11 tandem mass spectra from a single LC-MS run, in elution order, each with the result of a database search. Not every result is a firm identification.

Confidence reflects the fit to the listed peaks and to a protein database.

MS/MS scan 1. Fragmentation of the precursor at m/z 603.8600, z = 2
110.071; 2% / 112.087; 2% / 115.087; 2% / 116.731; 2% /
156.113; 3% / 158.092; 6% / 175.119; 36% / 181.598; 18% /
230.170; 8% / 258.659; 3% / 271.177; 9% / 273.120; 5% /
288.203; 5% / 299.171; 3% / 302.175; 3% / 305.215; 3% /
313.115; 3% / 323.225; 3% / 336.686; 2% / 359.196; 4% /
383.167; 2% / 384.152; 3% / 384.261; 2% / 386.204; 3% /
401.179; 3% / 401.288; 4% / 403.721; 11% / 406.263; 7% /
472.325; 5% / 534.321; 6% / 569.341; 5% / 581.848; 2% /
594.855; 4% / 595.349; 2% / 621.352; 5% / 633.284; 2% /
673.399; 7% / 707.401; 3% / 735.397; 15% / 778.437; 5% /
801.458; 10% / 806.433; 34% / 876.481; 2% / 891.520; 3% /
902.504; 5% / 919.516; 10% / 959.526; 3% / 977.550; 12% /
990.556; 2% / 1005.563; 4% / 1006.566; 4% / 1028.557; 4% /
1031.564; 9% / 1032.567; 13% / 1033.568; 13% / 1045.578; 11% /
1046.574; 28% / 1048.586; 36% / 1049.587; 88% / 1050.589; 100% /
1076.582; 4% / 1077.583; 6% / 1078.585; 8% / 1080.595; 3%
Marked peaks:
175.119 → y1 +R
288.203 → y2 +L
401.288 → y3 +I
472.325 → y4 +A
673.399 → y6 +SN
801.458 → y7 +Q
406.263 → b1 +(+304.21)-T
534.321 → b2 +Q
621.352 → b3 +S
735.397 → b4 +N
806.433 → b5 +A
919.516 → b6 +I
158.092 → y1-NH3
271.177 → y2-NH3
384.261 → y3-NH3
569.341 → y5-NH3
707.401 → a4
778.437 → a5
891.520 → a6
594.855 → precursor-H2O++
595.349 → precursor-NH3++
273.120 → internal SNA
299.171 → internal NAI
386.204 → internal SNAI
401.179 → internal QSNA
112.087 → Imm-R-NH3
305.215 → whole tag
Interpretation: (+304.21)-TQSNAILR [secure, 99%]

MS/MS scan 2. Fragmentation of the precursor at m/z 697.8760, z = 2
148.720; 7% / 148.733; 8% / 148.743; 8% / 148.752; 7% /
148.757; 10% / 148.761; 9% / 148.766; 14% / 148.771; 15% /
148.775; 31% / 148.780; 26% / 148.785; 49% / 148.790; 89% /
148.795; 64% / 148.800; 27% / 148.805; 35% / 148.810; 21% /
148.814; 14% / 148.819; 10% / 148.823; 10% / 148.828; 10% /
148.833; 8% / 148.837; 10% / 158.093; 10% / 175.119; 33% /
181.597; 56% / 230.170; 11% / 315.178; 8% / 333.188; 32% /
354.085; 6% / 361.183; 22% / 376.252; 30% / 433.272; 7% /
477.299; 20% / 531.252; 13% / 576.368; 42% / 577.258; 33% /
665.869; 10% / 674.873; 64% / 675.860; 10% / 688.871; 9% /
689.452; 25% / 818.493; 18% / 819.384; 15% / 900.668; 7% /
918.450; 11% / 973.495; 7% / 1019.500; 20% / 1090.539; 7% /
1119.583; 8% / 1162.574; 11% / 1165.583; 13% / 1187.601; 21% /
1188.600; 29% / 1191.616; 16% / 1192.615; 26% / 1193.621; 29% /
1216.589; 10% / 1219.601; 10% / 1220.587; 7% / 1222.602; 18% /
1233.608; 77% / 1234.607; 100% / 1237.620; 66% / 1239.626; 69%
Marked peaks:
175.119 → y1 +R
333.188 → y3 +GT
577.258 → y5 +S(+27.99)E
819.384 → y7 +LE
918.450 → y8 +V
1019.500 → y9 +T
376.252 → b1 +(+304.21)-A
477.299 → b2 +T
576.368 → b3 +V
689.452 → b4 +L
818.493 → b5 +E
1119.583 → b8 +S(+27.99)EG
158.093 → y1-NH3
315.178 → y3-H2O
688.871 → precursor-H2O++
Interpretation: (+304.21)-ATVLES(+27.99)EGTR [favoured, 80%]; else (+304.21)-ATVLESEGT(+27.99)R [outside chance, 5%]; else anything else [outside chance, 15%]

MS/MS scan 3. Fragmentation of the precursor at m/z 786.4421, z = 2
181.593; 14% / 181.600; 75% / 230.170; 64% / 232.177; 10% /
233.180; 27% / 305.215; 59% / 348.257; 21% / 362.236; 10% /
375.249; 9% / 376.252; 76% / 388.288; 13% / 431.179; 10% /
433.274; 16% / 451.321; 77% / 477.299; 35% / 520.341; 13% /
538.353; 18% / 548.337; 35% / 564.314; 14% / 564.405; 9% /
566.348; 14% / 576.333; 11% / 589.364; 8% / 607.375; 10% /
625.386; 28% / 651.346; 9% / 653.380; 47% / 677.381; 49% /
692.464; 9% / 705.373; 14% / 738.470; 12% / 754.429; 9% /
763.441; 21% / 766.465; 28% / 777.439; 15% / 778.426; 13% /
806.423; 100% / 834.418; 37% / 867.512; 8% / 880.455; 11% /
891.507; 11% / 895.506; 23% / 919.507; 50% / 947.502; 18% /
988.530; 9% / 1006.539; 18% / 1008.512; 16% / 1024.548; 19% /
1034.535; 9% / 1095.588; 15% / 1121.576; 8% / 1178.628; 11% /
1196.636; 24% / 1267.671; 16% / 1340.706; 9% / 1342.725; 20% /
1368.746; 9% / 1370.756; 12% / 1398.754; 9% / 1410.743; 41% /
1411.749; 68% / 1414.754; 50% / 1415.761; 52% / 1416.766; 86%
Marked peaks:
451.321 → y1 +K(+304.21)
538.353 → y2 +S
653.380 → y3 +S(+27.99)
766.465 → y4 +I
895.506 → y5 +E
1024.548 → y6 +E
1095.588 → y7 +A
1196.636 → y8 +T
376.252 → b1 +(+304.21)-A
477.299 → b2 +T
548.337 → b3 +A
677.381 → b4 +E
806.423 → b5 +E
919.507 → b6 +I
1034.535 → b7 +S(+27.99)
1121.576 → b8 +S
1006.539 → y6-H2O
1178.628 → y8-H2O
348.257 → a1
520.341 → a3
778.426 → a5
891.507 → a6
777.439 → precursor-H2O++
431.179 → internal TAEE
305.215 → whole tag
Interpretation: (+304.21)-ATAEEIS(+27.99)SK(+304.21) [uncertain, 50%]; else (+304.21)-ATAEEISS(+27.99)K(+304.21) [outside chance, 35%]; else anything else [outside chance, 15%]

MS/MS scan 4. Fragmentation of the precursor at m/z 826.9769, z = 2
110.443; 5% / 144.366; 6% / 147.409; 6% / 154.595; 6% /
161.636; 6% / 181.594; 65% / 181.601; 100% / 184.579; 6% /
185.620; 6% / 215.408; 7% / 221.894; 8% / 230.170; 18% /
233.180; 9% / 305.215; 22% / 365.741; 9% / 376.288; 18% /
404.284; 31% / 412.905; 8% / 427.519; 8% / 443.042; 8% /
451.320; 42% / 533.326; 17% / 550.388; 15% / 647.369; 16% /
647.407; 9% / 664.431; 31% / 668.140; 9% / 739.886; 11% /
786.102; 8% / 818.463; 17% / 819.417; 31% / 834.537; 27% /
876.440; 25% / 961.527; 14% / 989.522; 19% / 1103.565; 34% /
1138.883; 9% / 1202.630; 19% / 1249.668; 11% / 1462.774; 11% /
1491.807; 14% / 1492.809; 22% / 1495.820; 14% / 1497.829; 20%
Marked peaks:
451.320 → y1 +K(+304.21)
550.388 → y2 +V
664.431 → y3 +N
834.537 → y5 +GI
1249.668 → y9
404.284 → b1 +(+304.21)-V
533.326 → b2 +E
647.369 → b3 +N
819.417 → b5 +GD
876.440 → b6 +G
989.522 → b7 +I
1103.565 → b8 +N
1202.630 → b9 +V
647.407 → y3-NH3
376.288 → a1
961.527 → a7
818.463 → precursor-NH3++
305.215 → whole tag
Interpretation: (+304.21)-VENGDGINVK(+304.21) [uncertain, 50%]; else (+304.21)-VENGDGLNVK(+304.21) [uncertain, 50%]

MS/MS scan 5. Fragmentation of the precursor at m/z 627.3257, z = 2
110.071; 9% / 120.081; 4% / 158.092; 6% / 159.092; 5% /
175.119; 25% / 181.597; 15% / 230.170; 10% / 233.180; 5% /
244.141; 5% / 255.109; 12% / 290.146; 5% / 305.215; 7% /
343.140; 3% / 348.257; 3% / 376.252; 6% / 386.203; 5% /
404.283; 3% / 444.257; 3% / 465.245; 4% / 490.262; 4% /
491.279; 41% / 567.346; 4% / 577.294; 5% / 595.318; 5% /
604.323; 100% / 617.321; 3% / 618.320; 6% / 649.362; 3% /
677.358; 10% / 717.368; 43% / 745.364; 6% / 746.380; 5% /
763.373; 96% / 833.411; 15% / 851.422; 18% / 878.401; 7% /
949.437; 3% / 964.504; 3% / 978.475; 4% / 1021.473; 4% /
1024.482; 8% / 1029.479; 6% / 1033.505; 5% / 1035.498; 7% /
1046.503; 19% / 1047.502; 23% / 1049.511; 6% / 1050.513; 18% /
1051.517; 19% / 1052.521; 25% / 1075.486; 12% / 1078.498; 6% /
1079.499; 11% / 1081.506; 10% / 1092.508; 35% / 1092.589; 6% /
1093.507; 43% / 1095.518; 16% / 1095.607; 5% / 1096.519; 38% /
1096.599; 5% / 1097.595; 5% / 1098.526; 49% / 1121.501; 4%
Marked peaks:
175.119 → y1 +R
290.146 → y2 +S(+27.99)
490.262 → y4 +SL
577.294 → y5 +S
763.373 → y6 +W
878.401 → y7 +D
376.252 → b1 +(+304.21)-A
491.279 → b2 +D
677.358 → b3 +W
851.422 → b5 +SS
964.504 → b6 +L
158.092 → y1-NH3
386.203 → y3-NH3
745.364 → y6-H2O
746.380 → b4-H2O
833.411 → b5-H2O
348.257 → a1
649.362 → a3
618.320 → precursor-H2O++
159.092 → Imm-W
305.215 → whole tag
Interpretation: (+304.21)-ADWSSLS(+27.99)R [probable, 90%]

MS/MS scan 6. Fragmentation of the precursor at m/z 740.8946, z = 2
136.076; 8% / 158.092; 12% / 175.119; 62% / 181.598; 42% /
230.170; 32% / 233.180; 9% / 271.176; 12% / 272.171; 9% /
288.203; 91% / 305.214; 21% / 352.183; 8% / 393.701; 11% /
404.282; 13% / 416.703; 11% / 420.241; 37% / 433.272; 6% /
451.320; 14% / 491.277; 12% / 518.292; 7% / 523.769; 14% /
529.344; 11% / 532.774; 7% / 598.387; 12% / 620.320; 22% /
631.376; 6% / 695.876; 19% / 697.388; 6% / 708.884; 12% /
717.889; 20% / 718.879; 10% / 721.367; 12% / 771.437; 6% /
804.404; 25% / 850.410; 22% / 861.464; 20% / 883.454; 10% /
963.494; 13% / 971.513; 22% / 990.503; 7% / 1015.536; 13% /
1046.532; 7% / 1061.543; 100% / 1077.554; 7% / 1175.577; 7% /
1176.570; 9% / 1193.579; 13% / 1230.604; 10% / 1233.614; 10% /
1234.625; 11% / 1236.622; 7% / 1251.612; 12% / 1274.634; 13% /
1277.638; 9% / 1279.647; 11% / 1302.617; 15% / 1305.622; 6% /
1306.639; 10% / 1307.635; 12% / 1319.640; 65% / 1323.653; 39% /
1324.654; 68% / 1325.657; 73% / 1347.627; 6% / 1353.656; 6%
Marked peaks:
175.119 → y1 +R
288.203 → y2 +L
518.292 → y4 +TE
631.376 → y5 +L
861.464 → y7 +TT(+27.99)
990.503 → y8 +E
1061.543 → y9 +A
420.241 → b1 +(+304.21)-D
491.277 → b2 +A
620.320 → b3 +E
721.367 → b4 +T
850.410 → b5 +T(+27.99)
963.494 → b6 +L
1193.579 → b8 +TE
158.092 → y1-NH3
271.176 → y2-NH3
1046.532 → b7-H2O
1175.577 → b8-H2O
305.214 → whole tag
1176.570 → b8-H2O isotope
Interpretation: (+304.21)-DAETT(+27.99)LTELR [favoured, 80%]; else (+304.21)-DAET(+27.99)TLTELR [outside chance, 5%]

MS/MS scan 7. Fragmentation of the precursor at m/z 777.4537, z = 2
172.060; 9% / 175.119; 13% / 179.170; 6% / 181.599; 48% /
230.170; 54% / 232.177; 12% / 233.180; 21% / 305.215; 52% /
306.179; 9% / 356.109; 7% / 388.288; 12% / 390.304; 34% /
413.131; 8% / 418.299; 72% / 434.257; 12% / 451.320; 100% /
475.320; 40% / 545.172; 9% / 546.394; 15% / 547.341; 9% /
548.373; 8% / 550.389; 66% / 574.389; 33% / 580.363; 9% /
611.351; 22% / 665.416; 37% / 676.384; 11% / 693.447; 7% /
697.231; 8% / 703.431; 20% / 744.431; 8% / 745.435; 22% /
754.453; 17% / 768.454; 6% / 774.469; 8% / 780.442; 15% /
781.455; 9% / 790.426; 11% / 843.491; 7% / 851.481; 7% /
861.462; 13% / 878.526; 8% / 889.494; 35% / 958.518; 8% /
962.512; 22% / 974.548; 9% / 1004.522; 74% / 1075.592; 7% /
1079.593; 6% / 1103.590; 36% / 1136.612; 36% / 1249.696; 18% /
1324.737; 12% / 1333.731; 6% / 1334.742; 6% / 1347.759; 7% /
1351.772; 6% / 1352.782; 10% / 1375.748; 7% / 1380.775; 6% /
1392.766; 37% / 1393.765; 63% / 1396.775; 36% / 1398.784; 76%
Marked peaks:
451.320 → y1 +K(+304.21)
550.389 → y2 +V
665.416 → y3 +D
780.442 → y4 +D
851.481 → y5 +A
1079.593 → y7 +VT(+27.99)
1136.612 → y8 +G
418.299 → b1 +(+304.21)-L
475.320 → b2 +G
574.389 → b3 +V
703.431 → b4 +T(+27.99)
774.469 → b5 +A
889.494 → b6 +D
1004.522 → b7 +D
1103.590 → b8 +V
962.512 → y6-H2O
390.304 → a1
546.394 → a3
1075.592 → a8
768.454 → precursor-H2O++
305.215 → whole tag
781.455 → y4 isotope
Interpretation: (+304.21)-LGVT(+27.99)ADDVK(+304.21) [probable, 90%]

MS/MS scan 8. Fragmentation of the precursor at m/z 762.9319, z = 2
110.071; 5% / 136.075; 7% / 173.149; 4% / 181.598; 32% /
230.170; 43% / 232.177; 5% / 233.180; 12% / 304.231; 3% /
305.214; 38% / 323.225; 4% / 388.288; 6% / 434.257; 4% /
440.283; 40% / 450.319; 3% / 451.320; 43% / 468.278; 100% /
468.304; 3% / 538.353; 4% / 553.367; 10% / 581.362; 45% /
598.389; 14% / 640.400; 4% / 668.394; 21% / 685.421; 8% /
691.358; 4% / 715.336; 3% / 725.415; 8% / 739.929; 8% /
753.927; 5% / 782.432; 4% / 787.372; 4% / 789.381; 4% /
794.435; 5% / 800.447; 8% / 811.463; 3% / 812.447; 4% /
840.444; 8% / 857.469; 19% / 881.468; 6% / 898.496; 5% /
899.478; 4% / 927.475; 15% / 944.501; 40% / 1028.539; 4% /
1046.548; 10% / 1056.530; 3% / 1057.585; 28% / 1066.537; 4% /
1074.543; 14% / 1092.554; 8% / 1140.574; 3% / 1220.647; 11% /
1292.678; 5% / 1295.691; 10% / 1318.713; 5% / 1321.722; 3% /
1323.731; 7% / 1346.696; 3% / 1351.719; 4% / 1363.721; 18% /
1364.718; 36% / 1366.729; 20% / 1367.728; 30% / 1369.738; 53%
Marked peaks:
451.320 → y1 +K(+304.21)
598.389 → y2 +F
685.421 → y3 +S
800.447 → y4 +S(+27.99)
857.469 → y5 +G
944.501 → y6 +S
1057.585 → y7 +I
468.278 → b1 +(+304.21)-Y
581.362 → b2 +I
668.394 → b3 +S
725.415 → b4 +G
840.444 → b5 +S(+27.99)
927.475 → b6 +S
1074.543 → b7 +F
782.432 → y4-H2O
1056.530 → b7-H2O
440.283 → a1
553.367 → a2
640.400 → a3
812.447 → a5
899.478 → a6
1046.548 → a7
753.927 → precursor-H2O++
136.075 → Imm-Y
305.214 → whole tag
Interpretation: (+304.21)-YISGS(+27.99)SFK(+304.21) [uncertain, 50%]; else (+304.21)-YISGSS(+27.99)FK(+304.21) [outside chance, 35%]

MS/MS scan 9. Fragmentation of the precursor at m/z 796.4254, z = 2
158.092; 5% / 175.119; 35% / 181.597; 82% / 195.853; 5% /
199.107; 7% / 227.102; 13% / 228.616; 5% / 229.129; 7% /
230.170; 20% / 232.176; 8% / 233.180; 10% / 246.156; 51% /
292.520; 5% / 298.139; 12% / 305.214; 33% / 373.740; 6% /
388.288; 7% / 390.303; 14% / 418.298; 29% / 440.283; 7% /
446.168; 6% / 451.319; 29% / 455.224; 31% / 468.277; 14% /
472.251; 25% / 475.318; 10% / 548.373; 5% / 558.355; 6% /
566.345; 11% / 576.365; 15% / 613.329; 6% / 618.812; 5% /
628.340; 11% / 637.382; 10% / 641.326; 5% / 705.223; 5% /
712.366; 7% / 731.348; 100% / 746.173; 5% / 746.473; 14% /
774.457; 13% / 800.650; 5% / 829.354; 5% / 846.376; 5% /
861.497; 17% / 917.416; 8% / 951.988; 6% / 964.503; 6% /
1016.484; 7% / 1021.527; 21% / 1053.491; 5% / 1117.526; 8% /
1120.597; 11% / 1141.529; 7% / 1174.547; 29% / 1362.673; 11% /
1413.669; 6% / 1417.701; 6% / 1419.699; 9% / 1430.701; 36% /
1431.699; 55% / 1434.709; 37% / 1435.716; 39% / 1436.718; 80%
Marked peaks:
175.119 → y1 +R
246.156 → y2 +A
472.251 → y4 +PE
628.340 → y6 +GV
731.348 → y7 +C
846.376 → y8 +D
917.416 → y9 +A
1016.484 → y10 +V
1117.526 → y11 +T
1174.547 → y12 +G
418.298 → b1 +(+304.21)-L
475.318 → b2 +G
576.365 → b3 +T
746.473 → b5 +VA
861.497 → b6 +D
964.503 → b7 +C
1021.527 → b8 +G
1120.597 → b9 +V
158.092 → y1-NH3
229.129 → y2-NH3
455.224 → y4-NH3
829.354 → y8-NH3
558.355 → b3-H2O
390.303 → a1
548.373 → a3
199.107 → internal PE-CO
227.102 → internal PE
298.139 → internal PEA
305.214 → whole tag
Interpretation: (+304.21)-LGTVADCGVPEAR [secure, 99%]

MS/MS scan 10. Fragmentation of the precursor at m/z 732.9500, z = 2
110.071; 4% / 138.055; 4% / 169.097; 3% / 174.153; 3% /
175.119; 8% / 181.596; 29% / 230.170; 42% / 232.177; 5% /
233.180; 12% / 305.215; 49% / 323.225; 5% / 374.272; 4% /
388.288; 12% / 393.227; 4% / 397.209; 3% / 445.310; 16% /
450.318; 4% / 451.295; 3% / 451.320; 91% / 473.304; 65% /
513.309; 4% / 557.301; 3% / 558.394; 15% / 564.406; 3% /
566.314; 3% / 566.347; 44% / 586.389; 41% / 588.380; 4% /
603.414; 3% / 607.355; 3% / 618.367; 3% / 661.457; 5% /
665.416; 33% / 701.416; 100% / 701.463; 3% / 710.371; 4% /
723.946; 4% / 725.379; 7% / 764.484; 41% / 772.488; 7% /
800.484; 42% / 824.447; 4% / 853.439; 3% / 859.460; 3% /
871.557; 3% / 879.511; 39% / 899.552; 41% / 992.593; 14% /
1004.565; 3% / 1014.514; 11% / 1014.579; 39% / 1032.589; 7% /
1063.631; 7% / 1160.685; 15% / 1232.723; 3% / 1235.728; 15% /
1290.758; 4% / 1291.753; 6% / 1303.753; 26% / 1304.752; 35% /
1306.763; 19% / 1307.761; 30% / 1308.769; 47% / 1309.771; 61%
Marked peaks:
451.320 → y1 +K(+304.21)
566.347 → y2 +D
665.416 → y3 +V
764.484 → y4 +V
879.511 → y5 +D
992.593 → y6 +I
1063.631 → y7 +A
473.304 → b2 +(+304.21)-PA
586.389 → b3 +I
701.416 → b4 +D
800.484 → b5 +V
899.552 → b6 +V
1014.579 → b7 +D
374.272 → a1
445.310 → a2
558.394 → a3
772.488 → a5
871.557 → a6
723.946 → precursor-H2O++
305.215 → whole tag
Interpretation: (+304.21)-PAIDVVDK(+304.21) [secure, 99%]

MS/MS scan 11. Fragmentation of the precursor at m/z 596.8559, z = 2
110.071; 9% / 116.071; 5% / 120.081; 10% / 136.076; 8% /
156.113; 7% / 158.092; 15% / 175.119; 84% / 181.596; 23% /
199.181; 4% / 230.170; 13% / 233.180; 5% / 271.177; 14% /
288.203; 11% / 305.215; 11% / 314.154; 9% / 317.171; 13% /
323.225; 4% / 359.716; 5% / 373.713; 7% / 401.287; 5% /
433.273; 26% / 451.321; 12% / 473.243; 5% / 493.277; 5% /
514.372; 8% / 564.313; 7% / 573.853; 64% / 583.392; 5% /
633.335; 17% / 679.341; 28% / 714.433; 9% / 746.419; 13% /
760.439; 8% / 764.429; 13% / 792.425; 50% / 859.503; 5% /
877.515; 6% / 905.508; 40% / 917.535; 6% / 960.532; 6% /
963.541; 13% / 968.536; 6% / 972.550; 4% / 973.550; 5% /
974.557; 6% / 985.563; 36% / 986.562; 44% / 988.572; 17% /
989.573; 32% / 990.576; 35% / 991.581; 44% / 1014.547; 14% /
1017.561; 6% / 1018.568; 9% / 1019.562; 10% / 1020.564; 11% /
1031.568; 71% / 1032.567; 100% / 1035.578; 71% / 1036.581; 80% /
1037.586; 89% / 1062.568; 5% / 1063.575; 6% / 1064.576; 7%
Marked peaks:
175.119 → y1 +R
288.203 → y2 +L
401.287 → y3 +L
514.372 → y4 +L
760.439 → y6 +MS(+27.99)
433.273 → b1 +(+304.21)-Q
564.313 → b2 +M
679.341 → b3 +S(+27.99)
792.425 → b4 +L
905.508 → b5 +L
158.092 → y1-NH3
271.177 → y2-NH3
764.429 → a4
877.515 → a5
473.243 → internal MS(+27.99)LL
305.215 → whole tag
Interpretation: (+304.21)-QMS(+27.99)LLLR [probable, 90%]

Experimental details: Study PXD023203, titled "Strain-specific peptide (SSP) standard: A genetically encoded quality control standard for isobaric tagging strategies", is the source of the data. Sample origin: Mus musculus. Sample conditions: material: liver; mixed channels: liver from 8 mouse strains (129S1/SvImJ, A/J, C57BL/6J, CAST/EiJ, NOD/ShiLtJ, NZO/HlLtJ, PWK/PhJ, WSB/EiJ). Peptides were generated by digestion with trypsin. Data were collected with HCD fragmentation on Orbitrap Eclipse.